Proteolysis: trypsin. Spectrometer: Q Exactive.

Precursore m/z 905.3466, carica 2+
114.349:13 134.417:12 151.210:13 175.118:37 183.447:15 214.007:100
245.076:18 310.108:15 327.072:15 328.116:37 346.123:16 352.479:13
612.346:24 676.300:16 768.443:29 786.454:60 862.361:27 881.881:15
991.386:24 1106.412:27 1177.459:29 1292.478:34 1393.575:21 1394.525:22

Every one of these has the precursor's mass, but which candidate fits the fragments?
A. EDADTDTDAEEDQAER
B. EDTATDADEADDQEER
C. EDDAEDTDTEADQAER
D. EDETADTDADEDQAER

It's B: EDTATDADEADDQEER. Ion matches (b and y): 2 for A, 9 for B, 2 for C and 3 for D.

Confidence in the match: 0.99
Peak identities: b3-H2O+ at 328.116; y1+ at 175.118; y11+ at 1292.478; y10+ at 1177.459; y7+ at 862.361; y9+ at 1106.412; y8+ at 991.386; b2+ at 245.076; b3+ at 346.123; y5+ at 676.300